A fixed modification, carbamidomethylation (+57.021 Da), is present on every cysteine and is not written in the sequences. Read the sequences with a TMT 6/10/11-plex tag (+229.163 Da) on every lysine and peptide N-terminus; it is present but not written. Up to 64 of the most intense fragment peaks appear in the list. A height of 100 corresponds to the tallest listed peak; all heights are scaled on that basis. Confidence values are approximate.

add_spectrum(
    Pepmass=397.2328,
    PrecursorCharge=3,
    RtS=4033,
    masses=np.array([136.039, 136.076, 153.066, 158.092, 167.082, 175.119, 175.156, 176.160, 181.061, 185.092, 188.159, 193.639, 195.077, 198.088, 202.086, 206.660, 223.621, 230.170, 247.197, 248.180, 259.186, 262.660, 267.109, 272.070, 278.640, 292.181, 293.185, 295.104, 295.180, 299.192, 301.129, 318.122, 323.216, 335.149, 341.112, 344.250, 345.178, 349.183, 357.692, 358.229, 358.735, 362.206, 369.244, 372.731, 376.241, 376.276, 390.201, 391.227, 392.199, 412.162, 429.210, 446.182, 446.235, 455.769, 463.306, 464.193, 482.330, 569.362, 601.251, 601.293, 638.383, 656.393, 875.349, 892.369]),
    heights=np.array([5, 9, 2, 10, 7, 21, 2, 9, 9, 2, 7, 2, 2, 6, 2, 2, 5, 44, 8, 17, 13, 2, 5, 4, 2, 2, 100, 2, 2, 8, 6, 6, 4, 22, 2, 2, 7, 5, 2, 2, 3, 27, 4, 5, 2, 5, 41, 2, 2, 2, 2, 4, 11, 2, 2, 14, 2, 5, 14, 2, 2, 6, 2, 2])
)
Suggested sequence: RLSSAPSSR
Confidence: strong
Other contenders: none close
Modified residues: only the fixed ones
Bonds covered: 4 of 8
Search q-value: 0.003
Source protein: Zinc finger matrin-type protein 5 (ZMAT5, Q9UDW3)
Organism: Homo sapiens
Order not fixed by the main ion series: L2-A5
Peak identities: y1 at 175.119, y3 at 349.183, y4 at 446.235, y4++ at 223.621, b1++ at 193.639, b5++ at 372.731, y1-NH3 at 158.092, y4-NH3 at 429.210, b2-NH3 at 482.330, b3-NH3 at 569.362, b4-NH3 at 656.393, b7-H2O++ at 455.769, parent-H2O+++ at 391.227, cleaved tag at 230.170

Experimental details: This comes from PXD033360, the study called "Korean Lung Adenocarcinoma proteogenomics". Sample: Homo sapiens. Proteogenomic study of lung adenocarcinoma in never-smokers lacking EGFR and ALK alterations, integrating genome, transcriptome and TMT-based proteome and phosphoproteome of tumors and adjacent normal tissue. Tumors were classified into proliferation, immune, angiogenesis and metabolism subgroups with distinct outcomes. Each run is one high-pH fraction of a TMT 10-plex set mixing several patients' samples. Recorded for this sample: material: lung tissue; clinical group: never-smoker lung adenocarcinoma without EGFR or ALK alteration; extract: tryptic peptides, high-pH reversed-phase fraction, global proteome; fraction: 18. Protein digestion was performed with trypsin. Instrument = Q Exactive; fragmentation = HCD.